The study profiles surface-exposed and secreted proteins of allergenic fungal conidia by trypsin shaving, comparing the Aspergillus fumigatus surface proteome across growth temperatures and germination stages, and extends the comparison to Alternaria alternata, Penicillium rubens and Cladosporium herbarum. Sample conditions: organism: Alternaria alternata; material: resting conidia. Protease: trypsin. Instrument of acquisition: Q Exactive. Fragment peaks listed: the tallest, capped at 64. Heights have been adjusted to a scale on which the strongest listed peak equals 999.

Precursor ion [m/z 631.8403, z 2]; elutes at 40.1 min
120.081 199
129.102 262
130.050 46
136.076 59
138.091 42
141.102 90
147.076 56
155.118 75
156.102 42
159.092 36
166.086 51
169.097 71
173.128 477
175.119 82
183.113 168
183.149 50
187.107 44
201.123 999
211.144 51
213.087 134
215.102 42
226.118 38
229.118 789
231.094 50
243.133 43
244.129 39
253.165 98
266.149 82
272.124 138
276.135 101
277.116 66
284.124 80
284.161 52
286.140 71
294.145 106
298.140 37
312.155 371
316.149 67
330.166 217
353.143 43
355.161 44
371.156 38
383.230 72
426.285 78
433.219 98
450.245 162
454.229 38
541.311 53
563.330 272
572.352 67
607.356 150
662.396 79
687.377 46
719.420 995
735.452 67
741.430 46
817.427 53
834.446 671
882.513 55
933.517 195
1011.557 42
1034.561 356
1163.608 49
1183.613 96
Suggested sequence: VETVDGVLRQF (prob. 0.99)
Chemical formula: C56H91N15O18
Fragment assignments:
120.081 199 imm. F
129.102 262 ?
130.050 46 ?
136.076 59 ?
138.091 42 ?
141.102 90 ?
147.076 56 ?
155.118 75 ?
156.102 42 ?
159.092 36 ?
166.086 51 y1
169.097 71 ?
173.128 477 ?
175.119 82 ?
183.113 168 ?
183.149 50 ?
187.107 44 internal VD-CO
201.123 999 a2
211.144 51 ?
213.087 134 ?
215.102 42 internal VD
226.118 38 ?
229.118 789 b2
231.094 50 ?
243.133 43 ?
244.129 39 ?
253.165 98 ?
266.149 82 ?
272.124 138 internal VDG
276.135 101 y2-H2O
277.116 66 y2-NH3
284.124 80 ?
284.161 52 ?
286.140 71 ?
294.145 106 y2
298.140 37 internal TVD-H2O
312.155 371 b3-H2O
316.149 67 internal TVD
330.166 217 b3
353.143 43 ?
355.161 44 ?
371.156 38 ?
383.230 72 ?
426.285 78 internal GVLR
433.219 98 y3-NH3
450.245 162 y3
454.229 38 ?
541.311 53 ?
563.330 272 y4
572.352 67 ?
607.356 150 ?
662.396 79 y5
687.377 46 ?
719.420 995 y6
735.452 67 ?
741.430 46 ?
817.427 53 y7-NH3
834.446 671 y7
882.513 55 ?
933.517 195 y8
1011.557 42 ?
1034.561 356 y9
1163.608 49 y10
1183.613 96 ?